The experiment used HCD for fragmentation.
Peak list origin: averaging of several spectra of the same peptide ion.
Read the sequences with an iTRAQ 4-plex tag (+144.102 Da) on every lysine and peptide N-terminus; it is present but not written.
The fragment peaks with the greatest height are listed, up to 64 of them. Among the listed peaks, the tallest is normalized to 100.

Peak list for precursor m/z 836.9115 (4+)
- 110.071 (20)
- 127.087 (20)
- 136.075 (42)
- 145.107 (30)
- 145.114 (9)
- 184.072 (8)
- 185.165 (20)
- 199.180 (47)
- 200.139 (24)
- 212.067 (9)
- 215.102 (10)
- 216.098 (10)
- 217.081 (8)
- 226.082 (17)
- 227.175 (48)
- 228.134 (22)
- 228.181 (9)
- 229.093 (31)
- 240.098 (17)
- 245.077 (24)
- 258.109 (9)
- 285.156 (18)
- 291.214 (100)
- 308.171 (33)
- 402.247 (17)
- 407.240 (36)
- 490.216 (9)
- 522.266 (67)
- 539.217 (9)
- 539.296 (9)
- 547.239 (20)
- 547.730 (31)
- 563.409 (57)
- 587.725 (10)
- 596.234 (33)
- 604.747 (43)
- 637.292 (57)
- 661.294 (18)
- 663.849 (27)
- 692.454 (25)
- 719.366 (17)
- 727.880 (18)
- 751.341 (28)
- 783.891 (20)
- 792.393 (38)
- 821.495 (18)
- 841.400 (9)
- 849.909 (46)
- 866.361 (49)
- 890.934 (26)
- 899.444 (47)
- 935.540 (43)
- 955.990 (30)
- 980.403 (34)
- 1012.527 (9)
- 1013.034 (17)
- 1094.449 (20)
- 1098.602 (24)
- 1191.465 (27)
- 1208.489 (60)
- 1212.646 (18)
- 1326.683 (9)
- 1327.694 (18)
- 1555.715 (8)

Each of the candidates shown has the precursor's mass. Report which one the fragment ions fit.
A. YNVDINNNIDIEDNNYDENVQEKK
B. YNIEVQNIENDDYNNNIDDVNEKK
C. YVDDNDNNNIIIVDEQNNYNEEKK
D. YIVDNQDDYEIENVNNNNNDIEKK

Which one? C, YVDDNDNNNIIIVDEQNNYNEEKK. The b and y ion matches total 4 for A, 4 for B, 24 for C and 4 for D.

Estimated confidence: confident
Peaks accounted for: Imm-Y = 136.075, cleaved tag = 145.107, internal II-CO = 199.180, internal NI-CO = 200.139, internal VD = 215.102, internal DE-CO = 217.081, internal II = 227.175, internal NI = 228.134, internal II isotope = 228.181, internal NN = 229.093, internal EQ-H2O = 240.098, internal DE = 245.077, internal EQ = 258.109, y1+ = 291.214, b1+ = 308.171, y4-H2O++ = 402.247, b2+ = 407.240, b3+ = 522.266, y2+ = 563.409, b4+ = 637.292, y8++ = 663.849, y3+ = 692.454, y9-NH3++ = 719.366, y9++ = 727.880, b5+ = 751.341, y10-NH3++ = 783.891, y10++ = 792.393, y4+ = 821.495, y11-NH3++ = 841.400, y11++ = 849.909, b6+ = 866.361, y12-NH3++ = 890.934, y12++ = 899.444, y5+ = 935.540, y13++ = 955.990, b7+ = 980.403, y14++ = 1012.527, y14++ isotope = 1013.034, b8+ = 1094.449, y6+ = 1098.602, b9-NH3+ = 1191.465, b9+ = 1208.489, y7+ = 1212.646, y8+ = 1326.683